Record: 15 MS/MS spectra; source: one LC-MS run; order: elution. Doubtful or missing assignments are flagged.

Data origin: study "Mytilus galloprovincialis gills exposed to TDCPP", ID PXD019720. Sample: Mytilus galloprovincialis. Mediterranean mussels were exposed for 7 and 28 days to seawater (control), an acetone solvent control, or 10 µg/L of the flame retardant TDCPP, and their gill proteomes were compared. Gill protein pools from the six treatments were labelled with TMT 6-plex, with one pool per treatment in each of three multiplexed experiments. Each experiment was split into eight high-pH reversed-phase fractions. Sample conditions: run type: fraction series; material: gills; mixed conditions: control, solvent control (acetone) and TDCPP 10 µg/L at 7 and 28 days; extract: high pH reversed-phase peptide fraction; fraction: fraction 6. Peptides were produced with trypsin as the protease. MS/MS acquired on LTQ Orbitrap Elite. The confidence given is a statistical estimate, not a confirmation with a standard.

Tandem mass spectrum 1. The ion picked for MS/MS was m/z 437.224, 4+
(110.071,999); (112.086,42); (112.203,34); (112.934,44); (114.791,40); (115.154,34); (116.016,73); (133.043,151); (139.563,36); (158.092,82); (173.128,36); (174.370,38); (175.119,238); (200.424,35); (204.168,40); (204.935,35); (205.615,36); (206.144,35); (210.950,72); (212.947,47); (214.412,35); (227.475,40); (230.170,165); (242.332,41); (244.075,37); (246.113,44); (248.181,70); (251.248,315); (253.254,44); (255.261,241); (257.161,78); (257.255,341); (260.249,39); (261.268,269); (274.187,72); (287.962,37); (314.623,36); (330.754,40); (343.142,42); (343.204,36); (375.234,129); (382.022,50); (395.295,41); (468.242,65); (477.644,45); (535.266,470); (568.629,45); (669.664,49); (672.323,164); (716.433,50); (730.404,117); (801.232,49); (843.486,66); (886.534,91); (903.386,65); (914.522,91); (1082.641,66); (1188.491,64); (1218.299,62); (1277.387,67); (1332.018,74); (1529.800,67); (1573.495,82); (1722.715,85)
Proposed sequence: [+229.1629]-RNETIAC[+57.0215]HC[+57.0215]TVR
Chance of being right: 0.99
Peak labels: {"110.071": "imm(H)", "112.086": "imm(R-NH3)", "133.043": "imm(C(cam))", "158.092": "y1-NH3", "175.119": "y1", "230.170": "intact tag", "257.161": "y2-NH3", "274.187": "y2", "375.234": "y3", "535.266": "y4", "672.323": "y5", "730.404": "b4", "843.486": "b5", "886.534": "a6", "903.386": "y7", "914.522": "b6"}

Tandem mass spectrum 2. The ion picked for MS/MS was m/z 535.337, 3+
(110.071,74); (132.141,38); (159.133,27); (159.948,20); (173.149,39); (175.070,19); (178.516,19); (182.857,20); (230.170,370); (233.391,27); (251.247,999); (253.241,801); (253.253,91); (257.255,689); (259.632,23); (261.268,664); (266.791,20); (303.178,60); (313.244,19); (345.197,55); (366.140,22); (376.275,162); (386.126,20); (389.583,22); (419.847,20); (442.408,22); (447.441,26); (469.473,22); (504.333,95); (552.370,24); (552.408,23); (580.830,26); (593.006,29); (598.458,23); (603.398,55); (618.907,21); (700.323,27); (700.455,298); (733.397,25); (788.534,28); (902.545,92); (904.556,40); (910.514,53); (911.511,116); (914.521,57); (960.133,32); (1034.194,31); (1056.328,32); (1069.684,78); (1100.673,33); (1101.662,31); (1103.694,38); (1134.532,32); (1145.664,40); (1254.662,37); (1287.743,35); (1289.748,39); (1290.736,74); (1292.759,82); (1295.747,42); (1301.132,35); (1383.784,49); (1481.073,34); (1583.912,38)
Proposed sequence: [+229.1629]-DK[+229.1629]TTPVQK[+229.1629]
Chance of being right: 0.90
Peak labels: {"230.170": "intact tag", "345.197": "b1", "376.275": "y1", "504.333": "y2", "603.398": "y3", "700.455": "y4", "902.545": "y6", "904.556": "b4", "1100.673": "b6"}

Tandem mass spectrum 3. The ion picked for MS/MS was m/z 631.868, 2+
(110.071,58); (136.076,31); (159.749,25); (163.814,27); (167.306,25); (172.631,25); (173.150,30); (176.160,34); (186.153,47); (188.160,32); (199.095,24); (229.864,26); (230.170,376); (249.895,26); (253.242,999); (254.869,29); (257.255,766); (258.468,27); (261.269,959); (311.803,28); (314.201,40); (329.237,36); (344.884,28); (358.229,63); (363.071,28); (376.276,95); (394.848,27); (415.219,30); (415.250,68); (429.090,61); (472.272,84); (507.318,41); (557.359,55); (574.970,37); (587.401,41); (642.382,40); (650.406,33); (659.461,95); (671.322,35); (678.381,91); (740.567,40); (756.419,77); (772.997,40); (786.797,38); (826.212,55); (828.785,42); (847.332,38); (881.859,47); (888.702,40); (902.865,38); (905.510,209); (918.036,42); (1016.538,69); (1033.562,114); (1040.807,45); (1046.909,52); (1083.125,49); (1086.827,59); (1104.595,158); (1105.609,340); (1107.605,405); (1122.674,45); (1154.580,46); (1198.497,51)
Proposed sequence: [+229.1629]-QGGLGNMK[+229.1629]
Chance of being right: 0.90
Peak labels: {"230.170": "intact tag", "358.229": "b1", "376.276": "y1", "415.250": "b2", "472.272": "b3", "507.318": "y2", "642.382": "b5", "678.381": "y4", "756.419": "b6", "905.510": "y7"}

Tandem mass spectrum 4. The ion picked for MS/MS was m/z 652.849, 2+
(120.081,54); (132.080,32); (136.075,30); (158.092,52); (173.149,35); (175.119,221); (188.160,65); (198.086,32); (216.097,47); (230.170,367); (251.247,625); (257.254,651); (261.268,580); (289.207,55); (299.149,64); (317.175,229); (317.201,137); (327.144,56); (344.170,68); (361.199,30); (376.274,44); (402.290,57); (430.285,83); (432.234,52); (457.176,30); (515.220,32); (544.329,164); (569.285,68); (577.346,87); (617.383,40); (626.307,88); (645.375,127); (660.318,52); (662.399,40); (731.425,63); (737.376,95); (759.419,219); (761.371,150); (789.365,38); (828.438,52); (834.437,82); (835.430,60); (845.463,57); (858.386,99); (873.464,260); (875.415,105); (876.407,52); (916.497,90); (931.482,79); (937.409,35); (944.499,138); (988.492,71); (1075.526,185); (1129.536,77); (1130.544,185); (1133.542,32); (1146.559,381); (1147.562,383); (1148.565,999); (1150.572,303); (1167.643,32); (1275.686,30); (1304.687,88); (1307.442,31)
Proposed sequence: [+229.1629]-SLNTNNAWR
Chance of being right: 0.99
Peak labels: {"158.092": "y1-NH3", "175.119": "y1", "230.170": "intact tag", "289.207": "a1", "317.201": "b1", "344.170": "y2-NH3", "361.199": "y2", "402.290": "a2", "430.285": "b2", "432.234": "y3", "544.329": "b3", "617.383": "a4", "645.375": "b4", "660.318": "y5", "731.425": "a5", "759.419": "b5", "761.371": "y6", "845.463": "a6", "858.386": "y7-NH3", "873.464": "b6", "875.415": "y7", "944.499": "b7", "988.492": "y8", "1304.687": "parent"}
Apparently also in the isolation window: [+229.1629]-SHDGYSFPPC[+57.0215]SNK[+229.1629]/3 at m/z 651.99, with y1 376.274, b3 569.285, y3 577.346, b4 626.307, y4 737.376, y5 834.437, b6 876.407, y6 931.482

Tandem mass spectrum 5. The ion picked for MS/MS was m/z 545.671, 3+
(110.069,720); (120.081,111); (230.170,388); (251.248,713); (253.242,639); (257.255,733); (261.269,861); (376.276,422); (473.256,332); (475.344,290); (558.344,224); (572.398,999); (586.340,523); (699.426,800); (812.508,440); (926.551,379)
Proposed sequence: [+229.1629]-ENILLNHPVK[+229.1629]
Chance of being right: 0.99
Peak labels: {"110.069": "imm(H)", "230.170": "intact tag", "376.276": "y1", "473.256": "b2", "475.344": "y2", "558.344": "a3", "572.398": "y3", "586.340": "b3", "699.426": "b4", "812.508": "b5", "926.551": "b6"}

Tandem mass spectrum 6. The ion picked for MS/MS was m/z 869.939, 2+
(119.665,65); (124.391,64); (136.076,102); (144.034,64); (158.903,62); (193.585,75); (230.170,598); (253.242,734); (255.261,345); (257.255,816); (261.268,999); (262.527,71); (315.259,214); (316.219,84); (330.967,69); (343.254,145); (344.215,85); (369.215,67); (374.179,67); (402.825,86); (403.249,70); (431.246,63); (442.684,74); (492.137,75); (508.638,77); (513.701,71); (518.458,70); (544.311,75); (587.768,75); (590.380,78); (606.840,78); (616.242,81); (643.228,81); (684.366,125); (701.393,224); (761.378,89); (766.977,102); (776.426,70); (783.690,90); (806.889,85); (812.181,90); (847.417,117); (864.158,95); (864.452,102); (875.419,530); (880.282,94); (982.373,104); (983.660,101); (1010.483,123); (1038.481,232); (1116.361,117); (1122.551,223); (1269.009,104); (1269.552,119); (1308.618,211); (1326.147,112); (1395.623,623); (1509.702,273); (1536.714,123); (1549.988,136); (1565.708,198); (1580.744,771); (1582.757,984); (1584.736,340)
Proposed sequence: [+229.1629]-NSWSGNYPSIATGR
Chance of being right: 0.90
Peak labels: {"136.076": "imm(Y)", "230.170": "intact tag", "316.219": "a1", "344.215": "b1", "403.249": "a2", "431.246": "b2", "684.366": "y7-NH3", "701.393": "y7", "761.378": "b5", "847.417": "y8-NH3", "864.452": "y8", "875.419": "b6", "1010.483": "a7", "1038.481": "b7", "1122.551": "y11", "1308.618": "y12"}

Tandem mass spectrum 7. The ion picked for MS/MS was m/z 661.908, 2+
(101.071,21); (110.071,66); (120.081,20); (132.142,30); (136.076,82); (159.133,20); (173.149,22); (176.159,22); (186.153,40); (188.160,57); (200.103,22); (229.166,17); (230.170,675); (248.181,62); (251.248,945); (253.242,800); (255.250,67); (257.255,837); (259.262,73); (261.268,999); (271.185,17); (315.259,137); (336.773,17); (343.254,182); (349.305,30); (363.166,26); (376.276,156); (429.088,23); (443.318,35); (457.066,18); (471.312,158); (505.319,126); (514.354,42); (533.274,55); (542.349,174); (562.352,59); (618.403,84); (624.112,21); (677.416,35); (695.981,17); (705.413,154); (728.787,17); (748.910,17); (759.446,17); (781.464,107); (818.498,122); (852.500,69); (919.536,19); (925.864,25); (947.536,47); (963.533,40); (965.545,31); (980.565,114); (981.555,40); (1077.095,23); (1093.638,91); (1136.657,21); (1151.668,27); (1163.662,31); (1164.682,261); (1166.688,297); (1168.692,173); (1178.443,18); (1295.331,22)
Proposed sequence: [+229.1629]-LQAYLEK[+229.1629]
Chance of being right: 0.75
Alternatives: [+229.1629]-IQAYIEK[+229.1629] [0.20]
The I/L forms fit the peaks equally well.
Peak labels under the best match: {"101.071": "imm(Q)", "136.076": "imm(Y)", "230.170": "intact tag", "315.259": "a1", "343.254": "b1", "363.166": "internal QAY", "376.276": "y1", "443.318": "a2", "471.312": "b2", "505.319": "y2", "514.354": "a3", "542.349": "b3", "618.403": "y3", "677.416": "a4", "705.413": "b4", "781.464": "y4", "818.498": "b5", "852.500": "y5", "947.536": "b6", "963.533": "y6-NH3", "980.565": "y6"}

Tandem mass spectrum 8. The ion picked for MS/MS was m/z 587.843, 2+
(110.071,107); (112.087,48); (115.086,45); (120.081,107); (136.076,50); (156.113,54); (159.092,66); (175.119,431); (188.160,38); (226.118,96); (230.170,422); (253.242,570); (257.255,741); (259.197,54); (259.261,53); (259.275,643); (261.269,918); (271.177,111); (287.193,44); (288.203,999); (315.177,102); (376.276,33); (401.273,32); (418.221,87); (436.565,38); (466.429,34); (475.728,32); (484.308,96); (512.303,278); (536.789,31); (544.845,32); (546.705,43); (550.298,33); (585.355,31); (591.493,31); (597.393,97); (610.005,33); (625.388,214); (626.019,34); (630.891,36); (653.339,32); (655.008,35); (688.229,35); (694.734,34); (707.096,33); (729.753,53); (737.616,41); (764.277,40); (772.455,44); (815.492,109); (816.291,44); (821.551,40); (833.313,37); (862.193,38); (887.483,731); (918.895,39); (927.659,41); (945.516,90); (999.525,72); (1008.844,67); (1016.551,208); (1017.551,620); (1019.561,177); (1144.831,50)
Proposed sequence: [+229.1629]-GPQLFDLR
Chance of being right: 0.95
Peak labels: {"112.087": "imm(R-NH3)", "120.081": "imm(F)", "175.119": "y1", "230.170": "intact tag", "259.197": "a1", "271.177": "y2-NH3", "287.193": "b1", "288.203": "y2", "484.308": "a3", "512.303": "b3", "550.298": "y4", "597.393": "a4", "625.388": "b4", "772.455": "b5", "887.483": "b6"}

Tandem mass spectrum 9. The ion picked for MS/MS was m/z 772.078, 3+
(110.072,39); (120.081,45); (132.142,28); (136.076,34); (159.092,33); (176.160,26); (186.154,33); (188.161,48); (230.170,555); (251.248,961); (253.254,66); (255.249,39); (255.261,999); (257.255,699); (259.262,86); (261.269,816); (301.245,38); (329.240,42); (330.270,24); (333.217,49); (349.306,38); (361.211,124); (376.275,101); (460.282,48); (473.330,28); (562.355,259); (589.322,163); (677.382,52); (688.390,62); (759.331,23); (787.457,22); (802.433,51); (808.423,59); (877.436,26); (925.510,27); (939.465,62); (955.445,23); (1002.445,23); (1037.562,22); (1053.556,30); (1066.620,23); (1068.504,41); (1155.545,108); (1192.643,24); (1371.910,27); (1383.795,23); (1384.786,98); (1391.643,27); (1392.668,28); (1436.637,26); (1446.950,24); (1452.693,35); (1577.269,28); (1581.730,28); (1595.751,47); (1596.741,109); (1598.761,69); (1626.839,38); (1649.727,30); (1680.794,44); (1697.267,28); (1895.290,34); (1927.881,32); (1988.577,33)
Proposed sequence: [+229.1629]-MVEVNK[+229.1629]SEMMDWK[+229.1629]
Chance of being right: 0.99
Peak labels: {"159.092": "imm(W)", "230.170": "intact tag", "333.217": "a1", "361.211": "b1", "376.275": "y1", "460.282": "b2", "562.355": "y2", "589.322": "b3", "677.382": "y3", "688.390": "b4", "802.433": "b5", "808.423": "y4", "939.465": "y5", "1068.504": "y6", "1155.545": "y7", "1626.839": "y9"}

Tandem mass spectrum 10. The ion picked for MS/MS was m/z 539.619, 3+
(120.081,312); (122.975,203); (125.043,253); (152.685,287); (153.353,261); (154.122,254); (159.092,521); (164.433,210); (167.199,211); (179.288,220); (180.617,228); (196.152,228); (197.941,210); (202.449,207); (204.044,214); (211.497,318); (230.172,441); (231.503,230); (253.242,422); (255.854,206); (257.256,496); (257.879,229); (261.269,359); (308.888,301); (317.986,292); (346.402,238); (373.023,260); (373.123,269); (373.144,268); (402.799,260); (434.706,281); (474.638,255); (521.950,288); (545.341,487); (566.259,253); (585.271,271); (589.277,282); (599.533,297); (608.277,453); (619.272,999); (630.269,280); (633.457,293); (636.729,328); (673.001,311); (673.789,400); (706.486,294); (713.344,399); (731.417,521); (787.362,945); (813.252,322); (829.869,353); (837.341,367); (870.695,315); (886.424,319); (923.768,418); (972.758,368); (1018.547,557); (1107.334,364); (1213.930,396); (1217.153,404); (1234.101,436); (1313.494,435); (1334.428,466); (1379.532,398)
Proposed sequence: [+229.1629]-C[+57.0215]NDPAVWSLLGR
Chance of being right: 0.90
Peak labels: {"159.092": "imm(W)", "230.172": "intact tag", "545.341": "y5", "619.272": "b3", "731.417": "y6", "787.362": "b5", "886.424": "b6"}

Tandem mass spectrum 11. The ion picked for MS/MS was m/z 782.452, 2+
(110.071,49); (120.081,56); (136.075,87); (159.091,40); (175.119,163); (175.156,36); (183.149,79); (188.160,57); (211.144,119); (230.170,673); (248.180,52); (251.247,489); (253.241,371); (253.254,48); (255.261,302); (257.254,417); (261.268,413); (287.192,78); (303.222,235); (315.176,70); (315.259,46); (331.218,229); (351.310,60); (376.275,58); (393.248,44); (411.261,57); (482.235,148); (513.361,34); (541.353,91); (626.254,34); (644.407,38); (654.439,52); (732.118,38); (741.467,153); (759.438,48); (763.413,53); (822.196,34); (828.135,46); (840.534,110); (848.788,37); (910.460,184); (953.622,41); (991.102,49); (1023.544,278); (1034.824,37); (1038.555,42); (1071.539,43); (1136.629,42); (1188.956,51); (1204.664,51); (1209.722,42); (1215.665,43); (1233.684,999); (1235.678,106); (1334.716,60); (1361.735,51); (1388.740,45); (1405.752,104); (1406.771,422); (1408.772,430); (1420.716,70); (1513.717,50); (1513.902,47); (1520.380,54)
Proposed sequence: [+229.1629]-TPLLSVLESGYR
Chance of being right: 0.99
Peak labels: {"136.075": "imm(Y)", "175.119": "y1", "230.170": "intact tag", "303.222": "a1", "331.218": "b1", "411.261": "internal PLLS", "482.235": "y4", "513.361": "a3", "541.353": "b3", "654.439": "b4", "741.467": "b5", "840.534": "b6", "910.460": "y8", "953.622": "b7", "1023.544": "y9", "1136.629": "y10", "1215.665": "y11-H2O", "1233.684": "y11"}

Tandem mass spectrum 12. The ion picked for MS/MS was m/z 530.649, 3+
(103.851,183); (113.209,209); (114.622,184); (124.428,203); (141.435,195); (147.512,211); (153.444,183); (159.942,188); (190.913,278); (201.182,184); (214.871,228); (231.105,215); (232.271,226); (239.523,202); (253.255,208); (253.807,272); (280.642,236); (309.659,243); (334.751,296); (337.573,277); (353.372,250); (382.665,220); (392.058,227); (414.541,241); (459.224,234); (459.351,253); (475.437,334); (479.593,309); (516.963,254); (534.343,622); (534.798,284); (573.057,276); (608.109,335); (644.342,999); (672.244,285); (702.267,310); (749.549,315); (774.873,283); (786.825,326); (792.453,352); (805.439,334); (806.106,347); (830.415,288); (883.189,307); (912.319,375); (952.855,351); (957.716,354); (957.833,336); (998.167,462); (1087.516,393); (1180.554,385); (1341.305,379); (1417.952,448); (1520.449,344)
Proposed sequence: [+229.1629]-GIEDWIISAK[+229.1629]
Chance of being right: 0.90
Peak labels: {"534.343": "y3", "644.342": "b4", "830.415": "b5"}

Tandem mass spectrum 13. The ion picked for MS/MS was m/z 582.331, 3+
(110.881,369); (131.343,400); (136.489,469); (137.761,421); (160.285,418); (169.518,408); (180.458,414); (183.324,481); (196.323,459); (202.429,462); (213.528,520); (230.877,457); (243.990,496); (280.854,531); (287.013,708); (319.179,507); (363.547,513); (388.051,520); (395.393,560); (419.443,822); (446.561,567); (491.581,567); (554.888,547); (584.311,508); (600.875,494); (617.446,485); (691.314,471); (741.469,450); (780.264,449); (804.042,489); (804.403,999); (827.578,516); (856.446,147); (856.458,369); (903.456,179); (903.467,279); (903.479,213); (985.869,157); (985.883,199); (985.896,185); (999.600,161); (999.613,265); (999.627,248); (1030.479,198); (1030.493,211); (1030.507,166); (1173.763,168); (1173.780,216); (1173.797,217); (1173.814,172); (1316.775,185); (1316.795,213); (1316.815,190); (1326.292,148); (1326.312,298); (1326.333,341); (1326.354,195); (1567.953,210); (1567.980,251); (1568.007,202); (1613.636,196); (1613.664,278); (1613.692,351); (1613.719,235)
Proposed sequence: [+229.1629]-ILVGETVLNDWTR
Chance of being right: 0.90
Peak labels: {"691.314": "y5", "741.469": "b5", "804.403": "y6", "903.467": "y7"}

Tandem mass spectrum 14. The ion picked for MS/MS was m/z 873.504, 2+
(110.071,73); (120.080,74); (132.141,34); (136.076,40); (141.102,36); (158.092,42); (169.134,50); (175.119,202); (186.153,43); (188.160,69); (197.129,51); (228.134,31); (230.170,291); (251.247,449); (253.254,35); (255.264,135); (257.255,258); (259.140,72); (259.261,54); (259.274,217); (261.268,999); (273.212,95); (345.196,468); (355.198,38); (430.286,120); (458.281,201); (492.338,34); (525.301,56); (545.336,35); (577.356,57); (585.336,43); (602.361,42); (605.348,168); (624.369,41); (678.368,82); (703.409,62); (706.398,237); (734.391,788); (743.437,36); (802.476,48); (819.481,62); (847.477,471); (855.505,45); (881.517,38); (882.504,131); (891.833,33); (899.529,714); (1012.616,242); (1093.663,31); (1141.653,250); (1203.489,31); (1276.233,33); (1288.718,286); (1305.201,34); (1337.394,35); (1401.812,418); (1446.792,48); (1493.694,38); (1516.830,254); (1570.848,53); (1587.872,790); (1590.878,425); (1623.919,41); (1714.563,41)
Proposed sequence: [+229.1629]-DLFEIPVTGLGVTR
Chance of being right: 0.99
Peak labels: {"120.080": "imm(F)", "158.092": "y1-NH3", "169.134": "internal PV-CO", "175.119": "y1", "197.129": "internal PV", "228.134": "internal GLG", "230.170": "intact tag", "259.140": "y2-NH3", "345.196": "b1", "355.198": "internal PVTG", "430.286": "a2", "458.281": "b2", "525.301": "internal PVTGLG", "545.336": "y5", "577.356": "a3", "585.336": "y6-NH3", "602.361": "y6", "605.348": "b3", "703.409": "y7", "706.398": "a4", "734.391": "b4", "802.476": "y8", "819.481": "a5", "847.477": "b5", "881.517": "y9-H2O", "882.504": "y9-NH3", "899.529": "y9", "1012.616": "y10", "1141.653": "y11", "1288.718": "y12", "1401.812": "y13"}

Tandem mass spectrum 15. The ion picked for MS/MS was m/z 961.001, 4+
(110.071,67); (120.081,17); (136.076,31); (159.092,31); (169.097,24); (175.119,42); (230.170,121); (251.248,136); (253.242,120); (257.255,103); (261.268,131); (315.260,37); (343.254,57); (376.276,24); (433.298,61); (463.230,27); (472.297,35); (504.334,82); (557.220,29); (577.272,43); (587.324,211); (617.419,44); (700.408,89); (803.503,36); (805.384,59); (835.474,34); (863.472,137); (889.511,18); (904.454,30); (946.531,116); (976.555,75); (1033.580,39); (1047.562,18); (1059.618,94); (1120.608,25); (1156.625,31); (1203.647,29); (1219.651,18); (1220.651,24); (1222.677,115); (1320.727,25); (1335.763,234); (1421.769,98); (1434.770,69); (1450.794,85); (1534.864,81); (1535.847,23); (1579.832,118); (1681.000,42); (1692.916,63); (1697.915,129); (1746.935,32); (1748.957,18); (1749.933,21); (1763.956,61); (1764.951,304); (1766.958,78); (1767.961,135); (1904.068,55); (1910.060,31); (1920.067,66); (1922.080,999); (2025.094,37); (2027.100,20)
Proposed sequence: [+229.1629]-K[+229.1629]SELFQDDLYPDTAGDTPAVTADEWLAGK[+229.1629]
Chance of being right: 0.90
Peak labels: {"120.081": "imm(F)", "136.076": "imm(Y)", "159.092": "imm(W)", "230.170": "intact tag", "376.276": "y1", "433.298": "y2", "504.334": "y3", "617.419": "y4", "803.503": "b3", "1047.562": "y7", "1219.651": "y9", "1220.651": "y9 M+1", "1421.769": "b8", "1534.864": "b9", "1697.915": "b10"}